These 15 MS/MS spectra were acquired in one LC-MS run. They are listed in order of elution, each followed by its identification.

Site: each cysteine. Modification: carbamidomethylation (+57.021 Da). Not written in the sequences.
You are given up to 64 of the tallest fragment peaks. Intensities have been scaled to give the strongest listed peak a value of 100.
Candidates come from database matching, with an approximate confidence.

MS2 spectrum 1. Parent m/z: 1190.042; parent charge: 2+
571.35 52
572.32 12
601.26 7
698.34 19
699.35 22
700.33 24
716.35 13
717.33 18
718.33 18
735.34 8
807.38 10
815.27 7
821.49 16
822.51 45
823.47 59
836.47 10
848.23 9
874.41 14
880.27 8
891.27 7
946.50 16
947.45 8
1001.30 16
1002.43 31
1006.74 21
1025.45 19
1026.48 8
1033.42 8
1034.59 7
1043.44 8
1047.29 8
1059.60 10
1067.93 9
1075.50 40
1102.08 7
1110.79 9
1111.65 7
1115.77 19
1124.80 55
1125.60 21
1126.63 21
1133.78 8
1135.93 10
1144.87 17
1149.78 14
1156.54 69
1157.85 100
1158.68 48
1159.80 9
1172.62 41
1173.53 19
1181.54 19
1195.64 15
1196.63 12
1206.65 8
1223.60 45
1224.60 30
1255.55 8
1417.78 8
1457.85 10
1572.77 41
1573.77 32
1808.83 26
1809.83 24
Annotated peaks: 807.38 (y7) | 1059.60 (y9 +HD) | 1156.54 (y10 +P) | 1255.55 (y11 +V) | 1808.83 (y15) | 571.35 (b5) | 836.47 (b7 +HK) | 1223.60 (b10 +QCV) | 1457.85 (b12 +PH) | 1572.77 (b13 +D) | 699.35 (y12-18^2) | 946.50 (b8-18) | 1206.65 (b10-17) | 1195.64 (a10) | 1124.80 (b19^2 or b9) | 572.32 (b5 isotope) | 1224.60 (b10 isotope) | 1573.77 (b13 isotope) | 1809.83 (y15 isotope)
Peptide call: RLGEDHKQCVPHDQCACGVL
P(correct): 90%
Mods: only the fixed ones
Molecular formula: C96H155N33O32S3
Backbone bonds with an ion: 7 of 19

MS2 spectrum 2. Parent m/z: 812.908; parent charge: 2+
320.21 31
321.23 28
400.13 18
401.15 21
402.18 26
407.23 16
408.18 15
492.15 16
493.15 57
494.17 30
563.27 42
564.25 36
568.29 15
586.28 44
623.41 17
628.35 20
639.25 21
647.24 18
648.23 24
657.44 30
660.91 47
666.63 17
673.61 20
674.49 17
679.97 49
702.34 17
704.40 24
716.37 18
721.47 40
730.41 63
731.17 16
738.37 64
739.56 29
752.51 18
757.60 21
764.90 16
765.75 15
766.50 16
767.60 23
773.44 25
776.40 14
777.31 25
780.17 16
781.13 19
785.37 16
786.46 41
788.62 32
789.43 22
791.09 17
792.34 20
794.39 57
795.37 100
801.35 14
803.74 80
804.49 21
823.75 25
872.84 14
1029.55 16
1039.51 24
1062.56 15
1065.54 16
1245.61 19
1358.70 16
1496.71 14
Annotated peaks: 1039.51 (y9) | 1496.71 (y14) | 586.28 (b6) | 657.44 (b7 +A) | 786.46 (b8 +E) | 1029.55 (b10 +KD) | 1245.61 (b12 +SE) | 1358.70 (b13 +I) | 679.97 (b13^2) | 730.41 (b14^2 +T) | 568.29 (b6-18) | 639.25 (b7-18) | 803.74 (parent-18^2)
Peptide call: KTGEAVAEKDSEITF
P(correct): 99%
Mods: none
Molecular formula: C70H113N17O27
Backbone bonds with an ion: 8 of 14

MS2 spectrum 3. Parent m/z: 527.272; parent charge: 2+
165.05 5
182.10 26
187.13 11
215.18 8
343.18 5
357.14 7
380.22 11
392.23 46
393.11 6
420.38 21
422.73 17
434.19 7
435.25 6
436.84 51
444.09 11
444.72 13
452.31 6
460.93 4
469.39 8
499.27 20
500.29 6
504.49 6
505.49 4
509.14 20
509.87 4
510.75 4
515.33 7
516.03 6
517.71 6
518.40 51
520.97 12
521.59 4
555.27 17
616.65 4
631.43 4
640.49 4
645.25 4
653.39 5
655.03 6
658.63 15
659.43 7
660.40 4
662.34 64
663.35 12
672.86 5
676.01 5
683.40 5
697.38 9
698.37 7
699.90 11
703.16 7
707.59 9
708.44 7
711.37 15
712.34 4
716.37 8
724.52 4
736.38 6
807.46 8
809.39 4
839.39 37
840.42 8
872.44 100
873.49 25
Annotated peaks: 182.10 (y1 +Y) | 392.23 (y3 +PL) | 555.27 (y4 +Y) | 711.37 (y5 +R) | 839.39 (y6 +Q) | 420.38 (y6^2) | 215.18 (b2 +DV) | 343.18 (b3 +Q) | 499.27 (b4 +R) | 662.34 (b5 +Y) | 380.22 (b6^2 +P) | 872.44 (b7 +L) | 436.84 (b7^2) | 645.25 (b5-17) | 187.13 (a2) | 518.40 (parent-18^2) | 393.11 (y3 isotope) | 500.29 (b4 isotope) | 663.35 (b5 isotope) | 712.34 (y5 isotope) | 840.42 (y6 isotope) | 873.49 (b7 isotope)
Peptide call: DVQRYPLY
P(correct): 99%
Mods: none
Molecular formula: C49H72N12O14
Backbone bonds with an ion: 6 of 7

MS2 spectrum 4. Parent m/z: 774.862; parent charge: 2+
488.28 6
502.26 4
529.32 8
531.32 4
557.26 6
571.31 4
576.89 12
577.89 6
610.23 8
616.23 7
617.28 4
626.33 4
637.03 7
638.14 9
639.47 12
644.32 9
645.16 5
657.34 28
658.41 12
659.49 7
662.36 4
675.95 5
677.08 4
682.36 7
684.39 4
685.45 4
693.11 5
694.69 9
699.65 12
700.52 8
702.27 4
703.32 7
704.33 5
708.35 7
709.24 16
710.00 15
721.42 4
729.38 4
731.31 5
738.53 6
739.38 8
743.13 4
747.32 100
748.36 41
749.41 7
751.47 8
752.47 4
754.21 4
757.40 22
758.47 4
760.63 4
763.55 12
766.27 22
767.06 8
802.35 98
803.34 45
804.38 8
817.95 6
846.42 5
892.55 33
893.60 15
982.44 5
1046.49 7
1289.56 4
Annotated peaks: 747.32 (y7) | 846.42 (y8 +V) | 703.32 (b7) | 802.35 (b8 +V) | 1289.56 (b13) | 709.24 (b14^2 +Q) | 729.38 (y7-18) | 685.45 (b7-18) | 748.36 (y7 isotope) | 803.34 (b8 isotope)
Peptide call: RM(+15.99)GPSSAVPGDSMQL
P(correct): 90%
Mods: oxidation on M2
Molecular formula: C62H105N19O23S2
Backbone bonds with an ion: 4 of 14

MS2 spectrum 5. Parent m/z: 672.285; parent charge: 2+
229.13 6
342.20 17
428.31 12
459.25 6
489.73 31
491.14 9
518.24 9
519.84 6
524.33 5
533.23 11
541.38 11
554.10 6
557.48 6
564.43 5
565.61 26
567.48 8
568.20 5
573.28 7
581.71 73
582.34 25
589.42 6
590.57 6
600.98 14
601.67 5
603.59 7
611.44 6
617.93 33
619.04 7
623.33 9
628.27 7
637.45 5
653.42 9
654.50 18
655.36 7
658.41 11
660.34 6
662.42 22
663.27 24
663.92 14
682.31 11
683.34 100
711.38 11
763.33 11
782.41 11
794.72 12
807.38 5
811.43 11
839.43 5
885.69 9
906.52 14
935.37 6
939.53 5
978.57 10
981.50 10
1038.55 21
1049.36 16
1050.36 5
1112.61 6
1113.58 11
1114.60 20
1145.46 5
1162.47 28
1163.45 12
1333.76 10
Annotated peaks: 524.33 (y4) | 682.31 (y6 +TG) | 811.43 (y7 +E) | 939.53 (y8 +Q) | 533.23 (b5) | 763.33 (b7 +ET) | 935.37 (b9 +GD) | 1049.36 (b10 +N) | 1162.47 (b11 +L) | 1145.46 (b11-17) | 663.27 (parent-18^2) | 1050.36 (b10 isotope) | 1163.45 (b11 isotope)
Peptide call: MAMAQETGDNLY
P(correct): 99%
Mods: none
Molecular formula: C55H86N14O21S2
Backbone bonds with an ion: 8 of 11

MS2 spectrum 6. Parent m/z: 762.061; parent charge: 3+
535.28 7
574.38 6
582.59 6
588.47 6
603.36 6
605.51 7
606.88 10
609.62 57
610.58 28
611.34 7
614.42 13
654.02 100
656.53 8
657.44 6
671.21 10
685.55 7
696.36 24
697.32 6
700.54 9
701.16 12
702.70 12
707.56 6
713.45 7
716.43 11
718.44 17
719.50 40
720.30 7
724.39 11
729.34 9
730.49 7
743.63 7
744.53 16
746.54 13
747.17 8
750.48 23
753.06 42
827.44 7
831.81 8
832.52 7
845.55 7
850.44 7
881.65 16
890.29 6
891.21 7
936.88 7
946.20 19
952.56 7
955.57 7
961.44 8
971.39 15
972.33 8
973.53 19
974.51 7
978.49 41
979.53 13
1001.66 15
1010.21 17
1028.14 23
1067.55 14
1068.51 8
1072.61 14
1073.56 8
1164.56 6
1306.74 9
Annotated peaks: 603.36 (y5) | 716.43 (y6 +I) | 845.55 (y7 +E) | 973.53 (y8 +Q) | 1072.61 (y9 +V) | 605.51 (y10^2 +H) | 1306.74 (y11 +P) | 654.02 (y11^2) | 831.81 (y14^2 +NLE) | 881.65 (y15^2 +V) | 946.20 (y16^2 +E) | 1010.21 (y17^2 +Q) | 719.50 (y18^3 +H) | 978.49 (b9) | 606.88 (b11^2 +PH) | 656.53 (b12^2 +V) | 827.44 (y7-18) | 961.44 (b9-17) | 974.51 (y8 isotope) | 979.53 (b9 isotope) | 1073.56 (y9 isotope)
Peptide call: GAHQEVNLEPHVQEIEVSRL
P(correct): 99%
Mods: none
Molecular formula: C98H158N30O33
Backbone bonds with an ion: 12 of 19

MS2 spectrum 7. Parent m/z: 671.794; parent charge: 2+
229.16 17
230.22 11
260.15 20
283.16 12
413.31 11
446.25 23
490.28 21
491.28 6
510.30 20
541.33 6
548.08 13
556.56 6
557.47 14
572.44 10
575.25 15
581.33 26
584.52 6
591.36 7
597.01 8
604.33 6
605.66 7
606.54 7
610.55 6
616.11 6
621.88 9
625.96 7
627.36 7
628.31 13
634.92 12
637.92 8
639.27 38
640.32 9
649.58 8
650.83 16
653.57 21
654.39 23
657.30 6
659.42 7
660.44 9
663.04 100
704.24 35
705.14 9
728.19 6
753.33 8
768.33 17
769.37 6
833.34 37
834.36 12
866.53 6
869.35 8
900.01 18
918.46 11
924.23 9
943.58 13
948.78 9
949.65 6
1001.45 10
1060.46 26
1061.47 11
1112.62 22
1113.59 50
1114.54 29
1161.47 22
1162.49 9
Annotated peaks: 283.16 (y2 +TY) | 510.30 (y4 +NL) | 639.27 (y5 +E) | 768.33 (y6 +E) | 869.35 (y7 +T) | 575.25 (b5) | 704.24 (b6 +E) | 833.34 (b7 +E) | 1060.46 (b9 +NL) | 1161.47 (b10 +T) | 446.25 (a4) | 663.04 (parent-18^2) | 640.32 (y5 isotope) | 705.14 (b6 isotope) | 769.37 (y6 isotope) | 834.36 (b7 isotope) | 1061.47 (b9 isotope) | 1162.49 (b10 isotope)
Peptide call: FDPNTEENLTY
P(correct): 99%
Mods: none
Molecular formula: C59H83N13O23
Backbone bonds with an ion: 6 of 10

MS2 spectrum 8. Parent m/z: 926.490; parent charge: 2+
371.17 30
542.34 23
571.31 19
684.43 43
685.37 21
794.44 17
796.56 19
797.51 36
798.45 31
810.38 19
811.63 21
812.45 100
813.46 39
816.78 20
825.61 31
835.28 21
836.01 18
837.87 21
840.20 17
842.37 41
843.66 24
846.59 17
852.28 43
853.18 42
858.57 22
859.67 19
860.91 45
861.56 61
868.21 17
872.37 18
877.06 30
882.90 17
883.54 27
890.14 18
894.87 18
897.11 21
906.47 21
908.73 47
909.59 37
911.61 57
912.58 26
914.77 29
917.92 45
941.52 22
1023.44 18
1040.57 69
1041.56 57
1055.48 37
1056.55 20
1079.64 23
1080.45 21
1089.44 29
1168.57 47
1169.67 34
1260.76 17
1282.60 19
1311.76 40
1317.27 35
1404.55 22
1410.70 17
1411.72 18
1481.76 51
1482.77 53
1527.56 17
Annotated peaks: 371.17 (y4) | 812.45 (y9) | 941.52 (y10 +E) | 1055.48 (y11 +N) | 1168.57 (y12 +L) | 571.31 (b5) | 684.43 (b6 +I) | 797.51 (b7 +L) | 911.61 (b8 +N) | 1040.57 (b9 +E) | 1410.70 (b13) | 1481.76 (b14 +A) | 825.61 (b16^2 +PA) | 794.44 (y9-18) | 883.54 (a8) | 860.91 (b17^2 or y17-18^2) | 685.37 (b6 isotope) | 813.46 (y9 isotope) | 912.58 (b8 isotope) | 1041.56 (b9 isotope) | 1056.55 (y11 isotope) | 1169.67 (y12 isotope) | 1411.72 (b13 isotope) | 1482.77 (b14 isotope)
Peptide call: IKDDVILNEPSADAPAAL
P(correct): 99%
Mods: none
Molecular formula: C81H134N20O29
Backbone bonds with an ion: 8 of 17

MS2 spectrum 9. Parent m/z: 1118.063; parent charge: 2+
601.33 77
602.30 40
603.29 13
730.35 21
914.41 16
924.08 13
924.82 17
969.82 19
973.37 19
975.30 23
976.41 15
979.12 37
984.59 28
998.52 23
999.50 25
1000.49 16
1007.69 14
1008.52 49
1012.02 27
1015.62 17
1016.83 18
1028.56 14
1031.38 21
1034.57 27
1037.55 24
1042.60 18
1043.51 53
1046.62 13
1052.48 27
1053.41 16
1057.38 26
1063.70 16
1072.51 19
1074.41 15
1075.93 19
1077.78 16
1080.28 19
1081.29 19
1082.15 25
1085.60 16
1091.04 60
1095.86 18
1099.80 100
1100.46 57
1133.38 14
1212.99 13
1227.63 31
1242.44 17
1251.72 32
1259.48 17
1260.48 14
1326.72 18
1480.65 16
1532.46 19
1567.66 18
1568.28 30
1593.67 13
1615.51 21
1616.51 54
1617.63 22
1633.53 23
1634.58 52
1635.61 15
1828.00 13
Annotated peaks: 1008.52 (y8) | 1251.72 (y10 +NE) | 1480.65 (y12 +ND) | 1593.67 (y13 +I) | 1012.02 (y17^2) | 984.59 (b9) | 1227.63 (b11 +NE) | 1828.00 (b16) | 979.12 (b17^2 +E)
Peptide call: VIKVSDINDNEPKFLDEPY
P(correct): 90%
Mods: none
Molecular formula: C101H155N23O34
Backbone bonds with an ion: 7 of 18

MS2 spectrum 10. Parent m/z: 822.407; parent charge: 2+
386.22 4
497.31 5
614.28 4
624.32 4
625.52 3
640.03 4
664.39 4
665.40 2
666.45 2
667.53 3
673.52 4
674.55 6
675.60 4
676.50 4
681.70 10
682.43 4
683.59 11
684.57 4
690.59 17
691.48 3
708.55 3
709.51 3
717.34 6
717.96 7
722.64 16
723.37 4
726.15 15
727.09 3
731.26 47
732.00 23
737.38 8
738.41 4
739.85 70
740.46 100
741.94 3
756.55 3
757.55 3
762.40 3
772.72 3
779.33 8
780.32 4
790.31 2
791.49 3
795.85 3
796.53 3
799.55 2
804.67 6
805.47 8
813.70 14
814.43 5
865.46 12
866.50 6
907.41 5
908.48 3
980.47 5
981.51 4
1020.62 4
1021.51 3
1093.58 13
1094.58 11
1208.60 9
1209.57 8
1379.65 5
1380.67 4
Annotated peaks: 664.39 (y6) | 779.33 (y7 +D) | 907.41 (y8 +Q) | 1020.62 (y9 +L) | 722.64 (y13^2) | 624.32 (b6) | 737.38 (b7 +L) | 865.46 (b8 +Q) | 980.47 (b9 +D) | 1093.58 (b10 +L) | 1208.60 (b11 +D) | 1379.65 (b13 +GN) | 690.59 (b13^2) | 739.85 (b14^2 +V) | 762.40 (y7-17) | 813.70 (parent-18^2) | 665.40 (y6 isotope) | 738.41 (b7 isotope) | 780.32 (y7 isotope) | 866.50 (b8 isotope) | 908.48 (y8 isotope) | 981.51 (b9 isotope) | 1021.51 (y9 isotope) | 1094.58 (b10 isotope) | 1209.57 (b11 isotope) | 1380.67 (b13 isotope)
Peptide call: SLHTNALQDLDGNVF
P(correct): 99%
Mods: none
Molecular formula: C71H110N20O25
Backbone bonds with an ion: 9 of 14

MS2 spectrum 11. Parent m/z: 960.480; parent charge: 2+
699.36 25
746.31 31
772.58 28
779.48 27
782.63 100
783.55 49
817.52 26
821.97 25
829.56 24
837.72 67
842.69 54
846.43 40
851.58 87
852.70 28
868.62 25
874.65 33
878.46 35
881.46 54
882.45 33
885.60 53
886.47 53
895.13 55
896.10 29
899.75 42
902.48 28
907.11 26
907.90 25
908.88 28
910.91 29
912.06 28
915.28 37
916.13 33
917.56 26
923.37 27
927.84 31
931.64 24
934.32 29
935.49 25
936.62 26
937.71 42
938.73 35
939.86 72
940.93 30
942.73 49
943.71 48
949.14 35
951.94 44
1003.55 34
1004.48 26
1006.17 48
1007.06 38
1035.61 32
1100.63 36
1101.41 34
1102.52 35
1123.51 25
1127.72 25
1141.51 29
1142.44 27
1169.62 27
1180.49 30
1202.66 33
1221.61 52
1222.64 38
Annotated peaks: 779.48 (y7) | 1035.61 (y10 +AGQ) | 1221.61 (y12 +GE) | 699.36 (b6) | 885.60 (b8 +GE) | 1141.51 (b11 +AGQ) | 1123.51 (b11-18) | 1180.49 (b12-18) | 1222.64 (y12 isotope)
Peptide call: WQGVEVGEAGQGKDFISL
P(correct): 90%
Mods: none
Molecular formula: C86H130N22O28
Backbone bonds with an ion: 3 of 17

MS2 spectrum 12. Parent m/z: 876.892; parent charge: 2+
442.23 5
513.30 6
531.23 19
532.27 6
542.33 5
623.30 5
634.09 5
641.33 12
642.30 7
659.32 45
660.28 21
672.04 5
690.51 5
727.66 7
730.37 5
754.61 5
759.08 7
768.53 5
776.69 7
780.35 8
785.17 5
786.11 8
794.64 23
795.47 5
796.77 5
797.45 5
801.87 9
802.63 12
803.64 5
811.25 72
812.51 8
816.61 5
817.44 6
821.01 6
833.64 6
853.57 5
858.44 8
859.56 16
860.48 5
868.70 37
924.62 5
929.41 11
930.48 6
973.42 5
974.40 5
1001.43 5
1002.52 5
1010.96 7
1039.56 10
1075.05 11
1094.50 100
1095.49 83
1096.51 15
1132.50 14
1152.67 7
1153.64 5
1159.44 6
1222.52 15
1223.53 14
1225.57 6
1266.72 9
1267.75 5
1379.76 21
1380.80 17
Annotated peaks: 780.35 (y7) | 1094.50 (y10 +PGC) | 1222.52 (y11 +Q) | 531.23 (b6) | 659.32 (b7 +Q) | 973.42 (b10 +PGC) | 1159.44 (b12 +SV) | 442.23 (b5-18) | 513.30 (b6-18) | 641.33 (b7-18) | 868.70 (parent-17^2) | 532.27 (b6 isotope) | 660.28 (b7 isotope) | 1095.49 (y10 isotope) | 1223.53 (y11 isotope)
Peptide call: DVSSAAQPGCSVLDEAF
P(correct): 90%
Mods: only the fixed ones
Molecular formula: C73H113N19O29S
Backbone bonds with an ion: 4 of 16

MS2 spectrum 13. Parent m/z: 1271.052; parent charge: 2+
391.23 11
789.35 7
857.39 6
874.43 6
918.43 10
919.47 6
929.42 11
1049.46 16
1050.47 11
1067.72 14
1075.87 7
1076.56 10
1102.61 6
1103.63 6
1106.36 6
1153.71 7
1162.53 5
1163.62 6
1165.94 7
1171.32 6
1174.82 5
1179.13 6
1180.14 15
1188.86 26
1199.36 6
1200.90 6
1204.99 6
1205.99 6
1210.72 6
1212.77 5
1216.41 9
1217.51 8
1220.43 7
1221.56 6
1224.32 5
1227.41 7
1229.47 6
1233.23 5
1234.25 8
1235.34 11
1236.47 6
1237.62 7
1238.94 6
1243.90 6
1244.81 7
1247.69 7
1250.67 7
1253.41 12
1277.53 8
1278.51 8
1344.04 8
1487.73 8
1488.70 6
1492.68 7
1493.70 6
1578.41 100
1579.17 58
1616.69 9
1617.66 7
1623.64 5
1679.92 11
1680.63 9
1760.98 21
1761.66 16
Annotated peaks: 391.23 (y4) | 1492.68 (y15) | 1623.64 (y16 +M) | 789.35 (b6) | 918.43 (b7 +E) | 1049.46 (b8 +M) | 1106.36 (b9 +G) | 1163.62 (b10 +G) | 1277.53 (b11 +N) | 1487.73 (b13 +PL) | 1616.69 (b14 +E) | 1188.86 (b22^2) | 919.47 (b7 isotope) | 1050.47 (b8 isotope) | 1278.51 (b11 isotope) | 1488.70 (b13 isotope) | 1493.70 (y15 isotope) | 1617.66 (b14 isotope)
Peptide call: RNMNCIEMGGNPLENSGFEPGAF
P(correct): 90%
Mods: only the fixed ones
Molecular formula: C106H161N31O36S3
Backbone bonds with an ion: 10 of 22

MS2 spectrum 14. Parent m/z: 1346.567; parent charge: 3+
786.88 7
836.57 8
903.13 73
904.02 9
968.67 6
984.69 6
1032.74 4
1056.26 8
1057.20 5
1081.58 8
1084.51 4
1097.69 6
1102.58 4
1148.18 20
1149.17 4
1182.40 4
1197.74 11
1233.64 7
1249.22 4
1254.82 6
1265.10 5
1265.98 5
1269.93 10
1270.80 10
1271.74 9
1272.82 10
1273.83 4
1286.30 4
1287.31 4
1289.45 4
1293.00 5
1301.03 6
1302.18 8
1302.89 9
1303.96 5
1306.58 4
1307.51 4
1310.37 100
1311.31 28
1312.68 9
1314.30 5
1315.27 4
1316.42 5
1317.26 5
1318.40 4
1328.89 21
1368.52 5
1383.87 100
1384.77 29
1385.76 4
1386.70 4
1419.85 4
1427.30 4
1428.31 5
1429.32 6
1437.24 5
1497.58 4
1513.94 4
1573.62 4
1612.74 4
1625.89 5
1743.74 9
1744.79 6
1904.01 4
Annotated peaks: 1081.58 (y9) | 1368.52 (y12 +GDD) | 1497.58 (y13 +E) | 903.13 (y16^2 +PPL) | 1097.69 (y19^2 +EEM) | 1148.18 (y20^2 +T) | 1197.74 (y21^2 +V) | 1084.51 (b11) | 1573.62 (b16) | 1743.74 (b18 +AV) | 1744.79 (b18 isotope)
Peptide call: GLGIDEDDPTADDTSAAVTEEMPPLEGDDDTSRMEEVD
P(correct): 90%
Mods: none
Molecular formula: C162H253N41O75S2
Backbone bonds with an ion: 9 of 37

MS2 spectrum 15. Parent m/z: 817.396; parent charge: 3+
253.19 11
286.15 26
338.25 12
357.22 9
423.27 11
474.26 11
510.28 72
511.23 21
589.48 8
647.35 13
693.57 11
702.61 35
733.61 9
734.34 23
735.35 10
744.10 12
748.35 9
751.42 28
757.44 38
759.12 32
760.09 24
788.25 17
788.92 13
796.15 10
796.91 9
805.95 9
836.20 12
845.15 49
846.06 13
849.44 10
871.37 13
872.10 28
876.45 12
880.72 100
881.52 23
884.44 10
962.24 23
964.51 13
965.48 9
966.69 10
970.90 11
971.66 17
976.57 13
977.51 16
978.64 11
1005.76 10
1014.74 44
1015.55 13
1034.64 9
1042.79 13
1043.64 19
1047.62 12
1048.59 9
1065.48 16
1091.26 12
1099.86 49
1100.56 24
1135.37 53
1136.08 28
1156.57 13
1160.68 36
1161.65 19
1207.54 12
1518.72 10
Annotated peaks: 253.19 (y2 +AY) | 423.27 (y4 +GL) | 734.34 (y7 +PDV) | 849.44 (y8 +D) | 964.51 (y9 +D) | 1065.48 (y10 +T) | 338.25 (b3 +(-17.03)-QLL) | 510.28 (b5 +GD) | 1156.57 (b11) | 693.57 (b13^2 +TQ) | 744.10 (b14^2 +T) | 1014.74 (b19^2) | 1099.86 (b21^2 +GL) | 1135.37 (b22^2 +A) | 1005.76 (b19-18^2) | 511.23 (b5 isotope) | 735.35 (y7 isotope) | 965.48 (y9 isotope)
Peptide call: (-17.03)-QLLGDPPPQQVTQTDDPDVGLAY
P(correct): 90%
Mods: cyclisation to pyroglutamate on the N-terminus
Molecular formula: C108H164N26O39
Backbone bonds with an ion: 10 of 22

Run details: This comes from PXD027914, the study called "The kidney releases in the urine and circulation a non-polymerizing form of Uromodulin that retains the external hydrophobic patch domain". Organism(s): Homo sapiens. Experimental condition: method: Orbitrap Fusion Lumos, chymotrypsin digest, CID. Proteolysis was carried out with chymotrypsin. The fragments were produced by CID. Expect fragment mass errors of up to 0.5 m/z.